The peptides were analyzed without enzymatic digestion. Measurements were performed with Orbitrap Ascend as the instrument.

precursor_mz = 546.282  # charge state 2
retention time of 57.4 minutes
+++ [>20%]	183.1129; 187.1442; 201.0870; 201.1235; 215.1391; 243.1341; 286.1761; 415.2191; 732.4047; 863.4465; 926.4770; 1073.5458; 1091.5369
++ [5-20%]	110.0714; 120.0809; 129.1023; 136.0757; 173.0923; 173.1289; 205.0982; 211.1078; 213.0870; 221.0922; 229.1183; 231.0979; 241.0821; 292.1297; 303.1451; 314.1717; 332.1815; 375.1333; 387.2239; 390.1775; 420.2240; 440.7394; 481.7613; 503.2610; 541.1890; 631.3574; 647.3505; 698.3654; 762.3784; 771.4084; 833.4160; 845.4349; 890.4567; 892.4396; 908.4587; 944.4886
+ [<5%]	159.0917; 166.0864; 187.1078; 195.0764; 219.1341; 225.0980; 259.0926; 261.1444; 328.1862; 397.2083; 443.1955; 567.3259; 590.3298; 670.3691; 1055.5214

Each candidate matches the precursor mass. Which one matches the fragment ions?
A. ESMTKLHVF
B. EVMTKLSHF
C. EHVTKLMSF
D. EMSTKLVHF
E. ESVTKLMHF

B, peptide EVMTKLSHF.

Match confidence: confident
Fragment assignments: 110.0714 immonium H | 120.0809 immonium F | 166.0864 y1+ | 201.1235 a2+ | 211.1078 b2-H2O+ | 229.1183 b2+ | 303.1451 y2+ | 390.1775 y3+ | 443.1955 b4-H2O+ | 481.7613 y8++ | 503.2610 y4+ | 631.3574 y5+ | 732.4047 y6+ | 771.4084 b7-H2O+ | 845.4349 y7-H2O+ | 863.4465 y7+ | 908.4587 b8-H2O+ | 926.4770 b8+
Further peaks fit a co-eluting peptide: EEADGGLKSW, 2+, precursor 546.25. Ions: 205.0982 y1+ | 259.0926 b2+ | 292.1297 y2+ | 420.2240 y3+ | 590.3298 y5+ | 647.3505 y6+ | 762.3784 y7+ | 833.4160 y8+